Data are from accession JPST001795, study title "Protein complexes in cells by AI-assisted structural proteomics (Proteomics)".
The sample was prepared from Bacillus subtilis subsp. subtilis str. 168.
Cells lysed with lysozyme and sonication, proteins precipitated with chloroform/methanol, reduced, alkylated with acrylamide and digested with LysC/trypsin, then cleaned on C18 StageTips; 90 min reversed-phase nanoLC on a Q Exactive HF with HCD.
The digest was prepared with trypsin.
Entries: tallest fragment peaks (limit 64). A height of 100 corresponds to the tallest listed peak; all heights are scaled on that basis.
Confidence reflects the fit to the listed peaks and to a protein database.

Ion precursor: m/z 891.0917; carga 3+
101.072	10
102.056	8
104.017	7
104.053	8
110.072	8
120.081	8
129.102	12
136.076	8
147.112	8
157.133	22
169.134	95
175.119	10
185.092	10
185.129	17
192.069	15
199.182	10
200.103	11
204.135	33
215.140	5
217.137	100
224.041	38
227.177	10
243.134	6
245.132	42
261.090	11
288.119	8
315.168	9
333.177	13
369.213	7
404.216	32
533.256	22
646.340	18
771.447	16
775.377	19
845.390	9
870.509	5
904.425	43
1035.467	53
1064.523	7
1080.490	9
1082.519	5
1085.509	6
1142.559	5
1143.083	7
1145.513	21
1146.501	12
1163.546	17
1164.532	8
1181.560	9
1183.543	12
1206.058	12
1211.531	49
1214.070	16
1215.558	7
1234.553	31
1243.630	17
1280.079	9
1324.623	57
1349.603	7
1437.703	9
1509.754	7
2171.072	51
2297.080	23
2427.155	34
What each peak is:
- y1+, 147.11
- y2+, 204.14
- y3+, 333.18
- y4+, 404.22
- y5+, 533.26
- y6+, 646.34
- y7+, 775.38
- y8+, 904.43
- y9+, 1035.47
- y11+, 1234.55
- y22+, 2427.16
- y22++, 1214.07
- b2+, 245.13
- b11+, 1211.53
- b12+, 1324.62
- b13+, 1437.70
- y1-H2O+, 129.10
- y3-H2O+, 315.17
- y10-H2O+, 1145.51
- y10-NH3+, 1146.50
- a2+, 217.14
- a11+, 1183.54
- internal AL-CO, 157.13
- internal AL, 185.13
- internal LL-CO, 199.18
- internal AQ, 200.10
- internal EL-CO, 215.14
- internal LL, 227.18
- internal EL, 243.13
- internal ME, 261.09
- imm. Q, 101.07
- imm. E, 102.06
- imm. M, 104.05
- imm. H, 110.07
First choice: LMESEQVEHGALLAQMEELEAEGK [firm]
Precursor error: +0.6 ppm; Matched intensity: 64%; Backbone bonds with an ion: 13 of 23; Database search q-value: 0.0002; Protein's organism: Bacillus subtilis; Measured neutral mass: 2670.253 Da; Order not fixed by the main ion series: L1-M2, E3-A11, A14-Q15